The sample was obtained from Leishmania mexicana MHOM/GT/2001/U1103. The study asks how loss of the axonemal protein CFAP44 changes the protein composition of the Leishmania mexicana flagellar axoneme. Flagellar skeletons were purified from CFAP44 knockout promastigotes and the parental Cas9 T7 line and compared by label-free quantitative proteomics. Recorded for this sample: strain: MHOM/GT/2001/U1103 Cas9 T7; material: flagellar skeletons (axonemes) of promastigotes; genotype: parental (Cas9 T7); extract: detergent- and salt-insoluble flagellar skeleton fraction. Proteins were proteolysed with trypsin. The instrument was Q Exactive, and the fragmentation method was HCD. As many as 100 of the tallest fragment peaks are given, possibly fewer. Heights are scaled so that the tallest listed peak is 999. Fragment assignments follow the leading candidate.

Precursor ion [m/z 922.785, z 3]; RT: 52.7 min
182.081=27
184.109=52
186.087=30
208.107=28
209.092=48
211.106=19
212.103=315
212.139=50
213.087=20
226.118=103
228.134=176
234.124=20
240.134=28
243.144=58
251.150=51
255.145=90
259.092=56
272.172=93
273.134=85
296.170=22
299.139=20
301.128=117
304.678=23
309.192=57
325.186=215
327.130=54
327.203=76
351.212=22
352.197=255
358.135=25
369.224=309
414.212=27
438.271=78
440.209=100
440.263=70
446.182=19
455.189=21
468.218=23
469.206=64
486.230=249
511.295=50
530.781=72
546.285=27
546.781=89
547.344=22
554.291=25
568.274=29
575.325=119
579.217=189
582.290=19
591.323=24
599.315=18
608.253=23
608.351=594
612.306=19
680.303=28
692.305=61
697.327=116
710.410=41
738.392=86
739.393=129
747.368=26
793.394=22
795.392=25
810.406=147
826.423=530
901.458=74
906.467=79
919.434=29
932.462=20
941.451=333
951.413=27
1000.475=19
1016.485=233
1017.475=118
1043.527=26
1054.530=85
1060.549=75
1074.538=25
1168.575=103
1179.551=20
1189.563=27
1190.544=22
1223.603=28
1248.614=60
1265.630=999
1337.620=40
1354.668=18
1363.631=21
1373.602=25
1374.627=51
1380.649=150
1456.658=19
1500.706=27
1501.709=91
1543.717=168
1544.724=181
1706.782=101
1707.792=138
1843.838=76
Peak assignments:
- y2, 272.172
- y3, 369.224
- y4, 440.263
- y5, 511.295
- y6, 608.351
- y6 2+, 304.678
- y7, 739.393
- y8, 826.423
- y9, 941.451
- y10, 1054.530
- y11, 1168.575
- y12, 1265.630
- y13, 1380.649
- y14, 1543.717
- y15, 1706.782
- y16, 1843.838
- b2, 243.144
- b5, 486.230
- b7, 697.327
- b8, 810.406
- b10, 1060.549
- b10 2+, 530.781
- b11, 1223.603
- b11 2+, 612.306
- b13, 1501.709
- y2-NH3, 255.145
- y3-H2O, 351.212
- y3-NH3, 352.197
- y6-NH3, 591.323
- y12-NH3, 1248.614
- y13-NH3, 1363.631
- y21-H2O 2+, 1189.563
- b2-NH3, 226.118
- b3-H2O, 296.170
- b5-H2O, 468.218
- b5-NH3, 469.206
- b7-NH3, 680.303
- b8-NH3, 793.394
- b9-NH3, 906.467
- b10-NH3, 1043.527
- b22-H2O 2+, 1190.544
- internal PN-CO, 184.109
- internal NA, 186.087
- internal PN, 212.103
- internal DP, 213.087
- internal NI, 228.134
- internal PAA, 240.134
- internal LH, 251.150
- internal HY-CO, 273.134
- internal HY, 301.128
- internal PNI, 325.186
- internal DPN, 327.130
- internal NAGD, 358.135
- internal LHY, 414.212
- internal PNIL, 438.271
- internal PNILH, 575.325
- internal HYYD, 579.217
- internal PNILHY, 738.392
- y14 M+1, 1544.724
- y15 M+1, 1707.792
Ranked matches:
  KNAGDPNILHYYDPNIDSMPAAPPR, confident
Monoisotopic mass: 2765.3231 Da
Backbone bonds with an ion: 19 of 24
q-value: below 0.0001
From protein: Flagellum targeting protein kharon1 (LMXM_36_5850, E9AU20)
Taxon: Leishmania mexicana
Observed mass: 2765.333 Da